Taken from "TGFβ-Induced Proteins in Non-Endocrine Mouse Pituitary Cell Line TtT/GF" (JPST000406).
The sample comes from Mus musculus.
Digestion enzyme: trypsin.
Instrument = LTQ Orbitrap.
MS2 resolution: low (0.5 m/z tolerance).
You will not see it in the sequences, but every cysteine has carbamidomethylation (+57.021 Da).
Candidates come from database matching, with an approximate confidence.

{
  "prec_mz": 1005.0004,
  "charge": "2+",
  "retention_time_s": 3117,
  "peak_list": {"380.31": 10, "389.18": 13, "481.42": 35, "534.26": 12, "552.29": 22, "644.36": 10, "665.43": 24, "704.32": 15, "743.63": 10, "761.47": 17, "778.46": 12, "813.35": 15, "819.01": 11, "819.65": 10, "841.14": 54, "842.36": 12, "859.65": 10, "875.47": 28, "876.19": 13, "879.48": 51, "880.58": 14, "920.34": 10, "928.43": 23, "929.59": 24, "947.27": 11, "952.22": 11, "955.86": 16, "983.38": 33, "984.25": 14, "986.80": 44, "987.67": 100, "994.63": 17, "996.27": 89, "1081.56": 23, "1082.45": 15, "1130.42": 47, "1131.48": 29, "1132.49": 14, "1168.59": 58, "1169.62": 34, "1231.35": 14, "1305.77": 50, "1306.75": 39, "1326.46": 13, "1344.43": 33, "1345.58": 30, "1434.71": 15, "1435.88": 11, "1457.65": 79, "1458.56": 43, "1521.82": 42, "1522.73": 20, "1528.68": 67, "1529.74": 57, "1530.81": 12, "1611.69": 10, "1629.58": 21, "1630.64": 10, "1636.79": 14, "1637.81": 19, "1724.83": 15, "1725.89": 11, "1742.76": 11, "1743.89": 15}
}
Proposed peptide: VCIDSEHSSDTLLATLNK[Label:13C(6)] [very strong, 99%]
Mods: a heavy SILAC label on K18 | Monoisotopic mass: 2007.9878 Da | Mass error: -0.8 ppm | Cleavages seen: 15 of 17 | Organism: Mus musculus | Order taken from the database: V1-C2, N17-K18
Labelled peaks:
- 380.31: y3+
- 481.42: y4+
- 534.26: y5-H2O+
- 552.29: y5+
- 644.36: y12-H2O++
- 665.43: y6+
- 704.32: b6+
- 761.47: y7-NH3+ or y14++
- 778.46: y7+
- 813.35: a7+
- 819.01: y15++
- 841.14: b7+
- 875.47: y16++
- 879.48: y8+
- 880.58: y8+ iso1
- 928.43: b8+
- 994.63: y9+
- 996.27: precursor-H2O++
- 1081.56: y10+
- 1082.45: y10+ iso1
- 1130.42: b10+
- 1131.48: b10+ iso1
- 1168.59: y11+
- 1169.62: y11+ iso1
- 1231.35: b11+
- 1305.77: y12+
- 1306.75: y12+ iso1
- 1326.46: b12-H2O+
- 1344.43: b12+
- 1345.58: b12+ iso1
- 1434.71: y13+
- 1435.88: y13+ iso1
- 1457.65: b13+
- 1458.56: b13+ iso1
- 1521.82: y14+
- 1522.73: y14+ iso1
- 1528.68: b14+
- 1529.74: b14+ iso1
- 1611.69: b15-H2O+
- 1629.58: b15+
- 1630.64: b15+ iso1
- 1636.79: y15+
- 1724.83: b16-H2O+
- 1725.89: b16-H2O+ iso1
- 1742.76: b16+
- 1743.89: b16+ iso1